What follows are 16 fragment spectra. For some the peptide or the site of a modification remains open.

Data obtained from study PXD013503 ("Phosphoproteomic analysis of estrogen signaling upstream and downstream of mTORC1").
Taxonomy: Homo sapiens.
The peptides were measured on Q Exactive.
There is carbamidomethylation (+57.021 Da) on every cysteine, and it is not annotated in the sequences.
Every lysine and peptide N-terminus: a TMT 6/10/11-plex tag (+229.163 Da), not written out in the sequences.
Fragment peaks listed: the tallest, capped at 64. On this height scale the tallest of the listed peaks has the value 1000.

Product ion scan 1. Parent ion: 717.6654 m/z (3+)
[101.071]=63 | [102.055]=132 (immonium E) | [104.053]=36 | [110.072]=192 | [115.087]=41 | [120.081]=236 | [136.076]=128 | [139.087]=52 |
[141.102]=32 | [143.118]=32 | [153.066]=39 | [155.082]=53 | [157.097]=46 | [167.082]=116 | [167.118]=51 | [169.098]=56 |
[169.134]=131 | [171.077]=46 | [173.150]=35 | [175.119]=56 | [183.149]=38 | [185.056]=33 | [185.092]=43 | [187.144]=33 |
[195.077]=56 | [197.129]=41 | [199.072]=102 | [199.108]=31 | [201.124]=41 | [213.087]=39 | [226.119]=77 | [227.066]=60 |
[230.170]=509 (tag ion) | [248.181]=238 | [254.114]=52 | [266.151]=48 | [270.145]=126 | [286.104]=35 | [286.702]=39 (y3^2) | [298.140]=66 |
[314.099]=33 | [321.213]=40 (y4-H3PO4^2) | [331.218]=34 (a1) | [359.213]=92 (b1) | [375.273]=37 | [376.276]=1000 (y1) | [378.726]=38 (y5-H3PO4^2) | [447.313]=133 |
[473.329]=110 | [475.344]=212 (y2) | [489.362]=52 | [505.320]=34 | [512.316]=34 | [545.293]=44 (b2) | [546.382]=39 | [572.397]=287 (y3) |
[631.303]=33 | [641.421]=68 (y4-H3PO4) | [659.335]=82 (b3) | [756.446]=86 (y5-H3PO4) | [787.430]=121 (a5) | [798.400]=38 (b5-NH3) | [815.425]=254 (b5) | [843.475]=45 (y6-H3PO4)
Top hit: EWNGVVS[Phospho]ESDS[Phospho]PVK - fairly high, 90%; EWNGVVSES[Phospho]DS[Phospho]PVK - very low, 5%
The fragments leave the site open.
PTMs: phosphorylation on S7 and phosphorylation on S11
Intensity explained: 50%
Source protein: DNA ligase 1 (LIG1, P18858)
Organism: Homo sapiens
Measured neutral mass: 2149.974 Da
Residues whose order the peaks leave open: G4-V5, V6-S11

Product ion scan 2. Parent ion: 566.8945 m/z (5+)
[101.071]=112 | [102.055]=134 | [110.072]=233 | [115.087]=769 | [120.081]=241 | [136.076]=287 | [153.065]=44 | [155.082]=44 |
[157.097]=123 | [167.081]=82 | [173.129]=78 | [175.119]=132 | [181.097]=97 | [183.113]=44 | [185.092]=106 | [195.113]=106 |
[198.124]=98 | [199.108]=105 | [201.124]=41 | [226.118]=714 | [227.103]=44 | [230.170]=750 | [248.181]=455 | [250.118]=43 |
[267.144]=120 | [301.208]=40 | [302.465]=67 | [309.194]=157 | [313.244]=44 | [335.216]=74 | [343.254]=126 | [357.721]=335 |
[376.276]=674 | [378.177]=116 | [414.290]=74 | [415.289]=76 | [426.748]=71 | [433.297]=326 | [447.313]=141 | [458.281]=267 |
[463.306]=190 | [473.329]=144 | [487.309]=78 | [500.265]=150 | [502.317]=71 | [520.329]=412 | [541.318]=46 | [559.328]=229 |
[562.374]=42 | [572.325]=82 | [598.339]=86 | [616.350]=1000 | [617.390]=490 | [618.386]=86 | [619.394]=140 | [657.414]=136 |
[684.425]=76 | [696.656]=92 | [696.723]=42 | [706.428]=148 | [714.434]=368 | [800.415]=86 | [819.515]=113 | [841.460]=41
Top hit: no confident match
Measured neutral mass: 2829.436 Da

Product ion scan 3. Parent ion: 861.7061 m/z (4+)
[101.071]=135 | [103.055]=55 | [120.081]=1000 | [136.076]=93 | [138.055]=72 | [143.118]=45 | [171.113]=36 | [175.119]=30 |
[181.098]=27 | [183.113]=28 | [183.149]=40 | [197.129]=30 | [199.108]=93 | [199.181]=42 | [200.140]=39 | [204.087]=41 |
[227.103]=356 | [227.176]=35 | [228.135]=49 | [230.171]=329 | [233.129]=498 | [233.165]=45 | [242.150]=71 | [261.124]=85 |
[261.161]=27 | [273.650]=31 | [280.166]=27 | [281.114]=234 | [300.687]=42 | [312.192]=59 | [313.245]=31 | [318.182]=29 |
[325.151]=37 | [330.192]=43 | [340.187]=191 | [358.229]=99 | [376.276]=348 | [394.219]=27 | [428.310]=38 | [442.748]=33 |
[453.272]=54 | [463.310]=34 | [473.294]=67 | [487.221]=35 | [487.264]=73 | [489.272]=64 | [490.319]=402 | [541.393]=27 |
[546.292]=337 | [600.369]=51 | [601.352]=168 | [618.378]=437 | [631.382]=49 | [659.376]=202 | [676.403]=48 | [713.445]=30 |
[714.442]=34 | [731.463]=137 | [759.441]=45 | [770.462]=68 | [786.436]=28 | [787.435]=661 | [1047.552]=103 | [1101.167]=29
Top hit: no reliable match
Measured neutral mass: 3442.795 Da

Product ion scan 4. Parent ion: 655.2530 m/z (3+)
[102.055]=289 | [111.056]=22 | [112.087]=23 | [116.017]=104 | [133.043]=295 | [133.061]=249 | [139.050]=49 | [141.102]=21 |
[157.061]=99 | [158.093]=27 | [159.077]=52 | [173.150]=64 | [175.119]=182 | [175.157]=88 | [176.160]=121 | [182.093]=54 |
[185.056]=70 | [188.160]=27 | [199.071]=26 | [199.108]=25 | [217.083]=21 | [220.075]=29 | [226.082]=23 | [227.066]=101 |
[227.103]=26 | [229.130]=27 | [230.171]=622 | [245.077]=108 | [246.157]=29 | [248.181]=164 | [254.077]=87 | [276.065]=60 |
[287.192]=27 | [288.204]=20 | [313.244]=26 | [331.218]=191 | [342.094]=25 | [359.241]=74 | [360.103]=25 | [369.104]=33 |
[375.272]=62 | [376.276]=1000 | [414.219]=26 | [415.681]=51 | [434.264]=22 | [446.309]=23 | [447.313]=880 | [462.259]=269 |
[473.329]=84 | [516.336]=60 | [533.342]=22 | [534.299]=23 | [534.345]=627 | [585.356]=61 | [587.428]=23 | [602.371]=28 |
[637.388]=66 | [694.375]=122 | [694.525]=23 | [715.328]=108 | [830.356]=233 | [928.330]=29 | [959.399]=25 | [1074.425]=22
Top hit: unassigned
Measured neutral mass: 1962.737 Da

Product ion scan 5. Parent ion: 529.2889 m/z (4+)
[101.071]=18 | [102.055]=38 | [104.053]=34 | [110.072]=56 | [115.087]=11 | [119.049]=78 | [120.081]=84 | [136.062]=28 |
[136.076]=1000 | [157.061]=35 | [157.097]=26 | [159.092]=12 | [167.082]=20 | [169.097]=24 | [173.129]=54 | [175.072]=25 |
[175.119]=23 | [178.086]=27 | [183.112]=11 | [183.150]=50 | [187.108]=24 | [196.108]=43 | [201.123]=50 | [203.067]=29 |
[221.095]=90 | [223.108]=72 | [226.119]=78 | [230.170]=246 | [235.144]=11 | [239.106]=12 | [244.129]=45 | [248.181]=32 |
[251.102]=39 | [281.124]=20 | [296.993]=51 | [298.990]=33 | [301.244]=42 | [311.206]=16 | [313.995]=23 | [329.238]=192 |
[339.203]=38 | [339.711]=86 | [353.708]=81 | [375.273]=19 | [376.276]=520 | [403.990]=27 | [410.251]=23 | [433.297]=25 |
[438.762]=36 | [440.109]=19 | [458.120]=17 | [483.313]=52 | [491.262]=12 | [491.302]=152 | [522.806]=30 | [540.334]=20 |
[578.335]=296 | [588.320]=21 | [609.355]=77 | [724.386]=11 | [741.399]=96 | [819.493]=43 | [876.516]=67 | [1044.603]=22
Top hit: unknown
Measured neutral mass: 2113.126 Da

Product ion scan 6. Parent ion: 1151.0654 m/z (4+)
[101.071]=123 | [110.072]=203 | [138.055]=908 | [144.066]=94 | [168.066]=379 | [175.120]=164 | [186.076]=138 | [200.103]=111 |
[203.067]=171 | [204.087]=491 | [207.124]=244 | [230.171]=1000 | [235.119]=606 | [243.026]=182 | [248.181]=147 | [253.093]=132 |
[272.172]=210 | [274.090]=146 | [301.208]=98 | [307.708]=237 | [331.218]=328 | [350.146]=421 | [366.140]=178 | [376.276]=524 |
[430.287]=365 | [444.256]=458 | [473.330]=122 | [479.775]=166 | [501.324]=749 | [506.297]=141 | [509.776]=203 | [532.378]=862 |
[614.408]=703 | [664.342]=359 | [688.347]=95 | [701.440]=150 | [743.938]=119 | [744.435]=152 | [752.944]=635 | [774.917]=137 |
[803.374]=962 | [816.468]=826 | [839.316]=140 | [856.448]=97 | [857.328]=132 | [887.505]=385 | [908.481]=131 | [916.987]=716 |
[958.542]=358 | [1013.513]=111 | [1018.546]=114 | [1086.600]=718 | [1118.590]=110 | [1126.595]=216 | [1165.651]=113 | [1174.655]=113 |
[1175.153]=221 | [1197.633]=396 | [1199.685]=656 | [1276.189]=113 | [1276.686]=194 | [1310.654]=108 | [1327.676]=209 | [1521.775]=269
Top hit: unknown
Measured neutral mass: 4600.232 Da

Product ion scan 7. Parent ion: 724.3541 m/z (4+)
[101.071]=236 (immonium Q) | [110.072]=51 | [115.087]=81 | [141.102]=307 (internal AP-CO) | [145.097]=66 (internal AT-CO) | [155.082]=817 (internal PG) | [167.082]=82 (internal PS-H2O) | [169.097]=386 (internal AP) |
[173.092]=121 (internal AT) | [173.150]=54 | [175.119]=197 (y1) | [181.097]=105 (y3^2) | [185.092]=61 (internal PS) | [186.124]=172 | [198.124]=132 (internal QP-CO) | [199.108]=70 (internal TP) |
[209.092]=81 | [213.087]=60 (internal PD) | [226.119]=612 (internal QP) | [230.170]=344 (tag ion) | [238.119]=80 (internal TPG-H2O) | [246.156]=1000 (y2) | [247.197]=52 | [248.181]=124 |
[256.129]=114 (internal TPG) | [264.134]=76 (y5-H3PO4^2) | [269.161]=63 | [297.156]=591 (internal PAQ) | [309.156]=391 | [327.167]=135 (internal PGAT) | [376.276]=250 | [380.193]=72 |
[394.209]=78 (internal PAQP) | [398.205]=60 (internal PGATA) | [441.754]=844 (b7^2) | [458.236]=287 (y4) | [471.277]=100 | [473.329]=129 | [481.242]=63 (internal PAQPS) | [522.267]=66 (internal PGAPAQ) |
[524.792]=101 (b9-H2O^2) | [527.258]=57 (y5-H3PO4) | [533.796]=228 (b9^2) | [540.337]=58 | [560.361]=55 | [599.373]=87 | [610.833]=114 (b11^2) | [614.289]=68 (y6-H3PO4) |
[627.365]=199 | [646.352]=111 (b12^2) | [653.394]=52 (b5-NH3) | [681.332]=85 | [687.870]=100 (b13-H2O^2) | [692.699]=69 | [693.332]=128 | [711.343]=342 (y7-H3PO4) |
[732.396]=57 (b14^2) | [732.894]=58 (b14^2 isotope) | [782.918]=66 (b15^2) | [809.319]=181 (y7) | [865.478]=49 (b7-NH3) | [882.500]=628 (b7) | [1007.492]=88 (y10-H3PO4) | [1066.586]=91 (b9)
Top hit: VRGGAPDPSPGATATPGAPAQPSS[Phospho]PDAR - fairly high, 95%
PTMs: phosphorylation on S24
Intensity explained: 80%
Source protein: Zinc finger and BTB domain-containing protein 7A (ZBTB7A, O95365)
Organism: Homo sapiens
Measured neutral mass: 2893.387 Da
Residues whose order the peaks leave open: V1-D7, P8-S9, P10-G11, T13-A14, P16-Q21, P22-S24

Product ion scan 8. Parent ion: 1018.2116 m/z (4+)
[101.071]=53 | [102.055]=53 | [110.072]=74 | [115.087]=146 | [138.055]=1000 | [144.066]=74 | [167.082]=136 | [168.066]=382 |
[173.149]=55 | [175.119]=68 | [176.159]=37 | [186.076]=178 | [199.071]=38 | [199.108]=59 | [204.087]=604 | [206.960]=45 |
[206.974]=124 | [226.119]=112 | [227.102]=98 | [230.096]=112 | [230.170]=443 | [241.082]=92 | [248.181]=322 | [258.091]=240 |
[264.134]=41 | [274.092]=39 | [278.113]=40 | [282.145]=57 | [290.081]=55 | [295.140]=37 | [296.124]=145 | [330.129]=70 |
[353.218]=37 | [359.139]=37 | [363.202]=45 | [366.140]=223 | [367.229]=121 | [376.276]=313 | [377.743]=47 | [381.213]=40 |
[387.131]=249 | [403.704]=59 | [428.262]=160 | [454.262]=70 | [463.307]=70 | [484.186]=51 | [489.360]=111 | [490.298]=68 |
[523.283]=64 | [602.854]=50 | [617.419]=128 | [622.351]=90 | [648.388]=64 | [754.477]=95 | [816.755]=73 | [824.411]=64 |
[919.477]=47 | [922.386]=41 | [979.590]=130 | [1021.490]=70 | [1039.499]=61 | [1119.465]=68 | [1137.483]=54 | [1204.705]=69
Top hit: none found
Measured neutral mass: 4068.817 Da

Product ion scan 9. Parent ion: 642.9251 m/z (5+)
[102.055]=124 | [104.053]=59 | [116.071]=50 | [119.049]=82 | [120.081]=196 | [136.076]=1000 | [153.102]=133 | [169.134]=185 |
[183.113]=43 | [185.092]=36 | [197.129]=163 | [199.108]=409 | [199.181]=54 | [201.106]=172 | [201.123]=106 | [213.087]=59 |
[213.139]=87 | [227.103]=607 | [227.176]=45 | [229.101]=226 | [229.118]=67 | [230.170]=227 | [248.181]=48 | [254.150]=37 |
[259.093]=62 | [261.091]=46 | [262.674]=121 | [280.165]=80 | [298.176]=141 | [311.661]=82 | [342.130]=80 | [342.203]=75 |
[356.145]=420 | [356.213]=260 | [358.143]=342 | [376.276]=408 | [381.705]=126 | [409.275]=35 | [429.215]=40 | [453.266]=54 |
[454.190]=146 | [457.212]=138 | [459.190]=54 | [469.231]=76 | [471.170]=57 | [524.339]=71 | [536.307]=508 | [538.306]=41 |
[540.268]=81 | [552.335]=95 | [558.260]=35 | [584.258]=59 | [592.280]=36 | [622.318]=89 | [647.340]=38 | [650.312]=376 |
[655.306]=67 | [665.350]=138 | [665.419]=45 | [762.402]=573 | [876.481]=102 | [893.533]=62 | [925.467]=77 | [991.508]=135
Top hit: unidentified
Measured neutral mass: 3209.589 Da

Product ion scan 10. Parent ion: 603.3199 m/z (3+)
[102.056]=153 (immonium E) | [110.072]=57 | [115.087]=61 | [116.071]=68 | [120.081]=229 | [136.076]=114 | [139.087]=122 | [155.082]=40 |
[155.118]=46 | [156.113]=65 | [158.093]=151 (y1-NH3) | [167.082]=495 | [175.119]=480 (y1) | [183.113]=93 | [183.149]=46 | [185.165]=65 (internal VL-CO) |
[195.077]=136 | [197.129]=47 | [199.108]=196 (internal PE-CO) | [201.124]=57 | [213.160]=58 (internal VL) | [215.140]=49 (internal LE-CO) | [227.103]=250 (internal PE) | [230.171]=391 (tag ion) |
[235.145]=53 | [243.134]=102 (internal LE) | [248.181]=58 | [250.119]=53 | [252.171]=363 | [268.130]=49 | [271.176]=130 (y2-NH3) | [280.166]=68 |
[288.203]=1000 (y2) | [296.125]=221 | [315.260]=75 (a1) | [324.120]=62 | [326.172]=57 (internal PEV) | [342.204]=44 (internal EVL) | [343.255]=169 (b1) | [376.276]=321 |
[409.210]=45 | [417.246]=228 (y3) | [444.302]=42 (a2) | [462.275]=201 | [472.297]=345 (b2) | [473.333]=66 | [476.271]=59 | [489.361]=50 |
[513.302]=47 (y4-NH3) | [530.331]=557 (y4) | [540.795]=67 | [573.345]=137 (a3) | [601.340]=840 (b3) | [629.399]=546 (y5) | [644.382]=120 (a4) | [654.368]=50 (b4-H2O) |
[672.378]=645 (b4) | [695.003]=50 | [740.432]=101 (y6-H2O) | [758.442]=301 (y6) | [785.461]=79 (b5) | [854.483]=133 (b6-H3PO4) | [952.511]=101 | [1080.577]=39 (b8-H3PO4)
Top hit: LEEALS[Phospho]PEVLELR picked at isotope +1 - high, 99%
PTMs: phosphorylation on S6
Intensity explained: 68%
Source protein: BolA-like protein 1 (BOLA1, Q9Y3E2)
Organism: Homo sapiens
Measured neutral mass: 1806.938 Da (M+1 peak)
Residues whose order the peaks leave open: S6-P7

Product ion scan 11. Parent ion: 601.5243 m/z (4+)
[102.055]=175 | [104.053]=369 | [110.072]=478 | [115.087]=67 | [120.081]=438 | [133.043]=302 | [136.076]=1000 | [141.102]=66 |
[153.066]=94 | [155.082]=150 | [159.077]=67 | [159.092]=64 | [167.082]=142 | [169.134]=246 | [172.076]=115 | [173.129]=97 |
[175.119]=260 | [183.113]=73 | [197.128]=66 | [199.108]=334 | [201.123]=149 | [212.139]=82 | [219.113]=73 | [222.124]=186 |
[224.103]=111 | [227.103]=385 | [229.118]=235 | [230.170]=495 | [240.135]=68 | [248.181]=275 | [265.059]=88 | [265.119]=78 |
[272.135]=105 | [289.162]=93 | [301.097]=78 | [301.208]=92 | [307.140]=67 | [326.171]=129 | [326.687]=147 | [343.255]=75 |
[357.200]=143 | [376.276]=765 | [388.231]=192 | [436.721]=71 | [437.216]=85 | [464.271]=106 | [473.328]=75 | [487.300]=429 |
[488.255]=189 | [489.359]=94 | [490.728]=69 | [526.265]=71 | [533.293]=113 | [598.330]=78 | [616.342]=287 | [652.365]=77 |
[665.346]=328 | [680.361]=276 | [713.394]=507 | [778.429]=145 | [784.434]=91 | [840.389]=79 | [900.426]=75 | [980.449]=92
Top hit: unknown
Measured neutral mass: 2402.068 Da

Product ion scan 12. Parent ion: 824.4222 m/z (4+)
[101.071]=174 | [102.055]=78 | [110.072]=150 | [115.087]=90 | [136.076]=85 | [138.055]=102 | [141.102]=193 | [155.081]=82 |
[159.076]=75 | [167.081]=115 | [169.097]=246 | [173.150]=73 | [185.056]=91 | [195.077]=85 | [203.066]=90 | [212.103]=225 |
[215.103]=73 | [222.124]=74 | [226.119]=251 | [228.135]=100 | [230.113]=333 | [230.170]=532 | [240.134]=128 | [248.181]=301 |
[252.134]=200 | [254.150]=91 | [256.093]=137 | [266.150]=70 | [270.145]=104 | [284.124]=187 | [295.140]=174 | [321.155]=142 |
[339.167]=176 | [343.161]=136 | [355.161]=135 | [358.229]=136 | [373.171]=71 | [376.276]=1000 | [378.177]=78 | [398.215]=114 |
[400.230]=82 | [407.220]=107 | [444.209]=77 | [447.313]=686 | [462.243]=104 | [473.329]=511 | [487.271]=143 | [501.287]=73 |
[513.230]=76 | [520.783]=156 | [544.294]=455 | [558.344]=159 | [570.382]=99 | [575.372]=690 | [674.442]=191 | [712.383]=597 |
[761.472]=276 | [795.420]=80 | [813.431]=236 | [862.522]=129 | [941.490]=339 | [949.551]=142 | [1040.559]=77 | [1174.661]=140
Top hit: no confident match
Measured neutral mass: 3293.660 Da

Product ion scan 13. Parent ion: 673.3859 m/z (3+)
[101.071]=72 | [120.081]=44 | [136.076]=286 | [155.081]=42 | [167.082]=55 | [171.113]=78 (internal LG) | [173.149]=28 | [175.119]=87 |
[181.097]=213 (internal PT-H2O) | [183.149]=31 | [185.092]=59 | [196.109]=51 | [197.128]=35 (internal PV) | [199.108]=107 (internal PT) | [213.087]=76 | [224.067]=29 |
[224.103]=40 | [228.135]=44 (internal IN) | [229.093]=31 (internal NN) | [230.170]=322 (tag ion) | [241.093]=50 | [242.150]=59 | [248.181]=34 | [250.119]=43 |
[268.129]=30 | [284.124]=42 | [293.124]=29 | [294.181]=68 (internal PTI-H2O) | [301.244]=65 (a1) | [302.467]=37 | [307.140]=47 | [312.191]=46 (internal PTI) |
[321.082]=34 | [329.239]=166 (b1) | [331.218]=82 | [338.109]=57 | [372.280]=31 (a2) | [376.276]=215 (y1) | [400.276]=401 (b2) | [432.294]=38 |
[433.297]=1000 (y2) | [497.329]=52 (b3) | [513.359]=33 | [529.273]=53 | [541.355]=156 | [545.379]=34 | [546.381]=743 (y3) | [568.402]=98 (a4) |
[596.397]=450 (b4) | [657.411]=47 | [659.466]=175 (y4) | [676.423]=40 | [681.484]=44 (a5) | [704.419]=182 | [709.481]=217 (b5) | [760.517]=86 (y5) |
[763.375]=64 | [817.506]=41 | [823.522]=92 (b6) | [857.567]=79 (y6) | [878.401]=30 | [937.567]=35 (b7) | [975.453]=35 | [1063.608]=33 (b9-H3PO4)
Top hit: VAPVINNGS[Phospho]PTILGK - high, 99%
PTMs: phosphorylation on S9
Intensity explained: 69%
Source protein: Metastasis-associated protein MTA1 (MTA1, Q13330)
Organism: Homo sapiens
Measured neutral mass: 2017.136 Da
Residues whose order the peaks leave open: G8-S9

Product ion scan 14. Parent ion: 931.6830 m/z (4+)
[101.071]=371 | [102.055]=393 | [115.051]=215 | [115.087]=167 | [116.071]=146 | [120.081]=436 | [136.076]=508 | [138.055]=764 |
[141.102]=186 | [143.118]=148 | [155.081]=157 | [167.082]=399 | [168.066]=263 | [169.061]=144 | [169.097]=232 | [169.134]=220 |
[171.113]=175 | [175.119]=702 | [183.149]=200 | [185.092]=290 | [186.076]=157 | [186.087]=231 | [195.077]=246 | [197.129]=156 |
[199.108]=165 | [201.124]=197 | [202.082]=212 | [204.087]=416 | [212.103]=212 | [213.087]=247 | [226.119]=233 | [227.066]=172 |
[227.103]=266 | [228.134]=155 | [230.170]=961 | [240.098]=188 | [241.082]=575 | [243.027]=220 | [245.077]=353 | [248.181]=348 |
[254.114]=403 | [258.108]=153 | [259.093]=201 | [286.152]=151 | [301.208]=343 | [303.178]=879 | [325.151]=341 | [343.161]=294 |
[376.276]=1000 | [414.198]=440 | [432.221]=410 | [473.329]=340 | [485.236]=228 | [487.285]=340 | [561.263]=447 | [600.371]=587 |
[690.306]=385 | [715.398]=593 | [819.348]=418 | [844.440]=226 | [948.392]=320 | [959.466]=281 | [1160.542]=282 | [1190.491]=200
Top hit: unidentified
Measured neutral mass: 3722.703 Da

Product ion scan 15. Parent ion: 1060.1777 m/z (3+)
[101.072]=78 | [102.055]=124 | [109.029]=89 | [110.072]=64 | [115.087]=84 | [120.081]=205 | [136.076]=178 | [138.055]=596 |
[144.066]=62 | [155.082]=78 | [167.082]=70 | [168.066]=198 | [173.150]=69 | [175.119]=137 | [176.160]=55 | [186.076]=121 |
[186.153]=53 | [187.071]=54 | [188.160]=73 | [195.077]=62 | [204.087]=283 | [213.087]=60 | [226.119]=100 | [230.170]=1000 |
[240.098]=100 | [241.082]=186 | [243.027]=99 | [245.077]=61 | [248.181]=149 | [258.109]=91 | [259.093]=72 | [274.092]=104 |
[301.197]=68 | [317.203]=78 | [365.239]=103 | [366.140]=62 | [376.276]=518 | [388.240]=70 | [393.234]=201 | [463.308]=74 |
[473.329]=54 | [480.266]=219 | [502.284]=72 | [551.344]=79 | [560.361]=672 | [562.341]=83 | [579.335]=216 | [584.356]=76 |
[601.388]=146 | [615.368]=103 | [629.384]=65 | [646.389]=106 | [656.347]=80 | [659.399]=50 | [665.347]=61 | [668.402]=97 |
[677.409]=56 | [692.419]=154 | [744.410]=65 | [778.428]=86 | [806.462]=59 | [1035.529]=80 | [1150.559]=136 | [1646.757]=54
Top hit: no confident match
Measured neutral mass: 3177.511 Da

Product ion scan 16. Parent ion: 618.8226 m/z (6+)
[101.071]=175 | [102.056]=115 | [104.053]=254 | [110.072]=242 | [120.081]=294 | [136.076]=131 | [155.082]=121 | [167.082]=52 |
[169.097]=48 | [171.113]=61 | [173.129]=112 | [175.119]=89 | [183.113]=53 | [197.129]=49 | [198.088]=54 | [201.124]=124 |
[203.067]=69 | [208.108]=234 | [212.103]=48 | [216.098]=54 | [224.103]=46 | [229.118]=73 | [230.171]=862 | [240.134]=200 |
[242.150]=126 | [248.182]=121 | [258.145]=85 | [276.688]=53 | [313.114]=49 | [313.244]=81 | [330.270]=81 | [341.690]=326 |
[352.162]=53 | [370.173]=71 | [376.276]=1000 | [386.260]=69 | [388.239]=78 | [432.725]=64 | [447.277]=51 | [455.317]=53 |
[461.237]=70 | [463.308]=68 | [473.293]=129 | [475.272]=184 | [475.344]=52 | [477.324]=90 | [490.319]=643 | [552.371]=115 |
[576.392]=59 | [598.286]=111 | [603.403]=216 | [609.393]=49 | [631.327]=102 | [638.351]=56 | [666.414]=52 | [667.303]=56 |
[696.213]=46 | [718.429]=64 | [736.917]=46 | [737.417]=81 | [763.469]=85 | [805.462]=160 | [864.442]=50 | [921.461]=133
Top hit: no reliable match
Measured neutral mass: 3706.892 Da